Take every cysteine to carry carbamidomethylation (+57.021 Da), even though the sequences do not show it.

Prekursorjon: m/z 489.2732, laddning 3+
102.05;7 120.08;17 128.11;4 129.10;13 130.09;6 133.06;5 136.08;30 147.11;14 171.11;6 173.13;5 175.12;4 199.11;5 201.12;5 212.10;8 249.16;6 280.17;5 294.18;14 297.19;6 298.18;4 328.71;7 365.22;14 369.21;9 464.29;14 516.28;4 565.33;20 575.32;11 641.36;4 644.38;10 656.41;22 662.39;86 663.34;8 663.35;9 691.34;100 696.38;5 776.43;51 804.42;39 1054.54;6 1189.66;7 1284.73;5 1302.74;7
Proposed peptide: YLREELPTVAFK (confidence 0.99)
PTMs: none | Molecular formula: C69H108N16O19 | Intensity explained: 85% | Cleavages seen: 9 of 11 | Neutral mass: 1464.798 Da | Residues the ladder does not order: R3-E5
Peak annotations:
- imm. E, 102.05
- imm. F, 120.08
- y1-H2O, 129.10
- y1-NH3, 130.09
- imm. Y, 136.08
- y1, 147.11
- VA internal, 171.11
- TV-CO internal, 173.13
- PT internal, 199.11
- TV internal, 201.12
- a2, 249.16
- PTV-H2O internal, 280.17
- y2, 294.18
- PTV internal, 298.18
- y3, 365.22
- PTVA internal, 369.21
- y4, 464.29
- PTVAF internal, 516.28
- y5, 565.33
- y6-H2O, 644.38
- y6, 662.39
- a5, 663.35
- b5, 691.34
- a6, 776.43
- b6, 804.42
- y10, 1189.66
- y11-H2O, 1284.73
- y11, 1302.74

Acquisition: Material from Nicotiana benthamiana was analysed. Experimental condition: material: leaf nuclear fractions and isolated Cajal bodies; extract: fluorescence-activated sorted nuclei and particles, crosslink reversed; method: label-free, Orbitrap Exploris 480, top20 HCD; pooled peak list. Enzyme: trypsin. Fragment peaks have been charge-reduced to 1+ wherever their charge could be determined.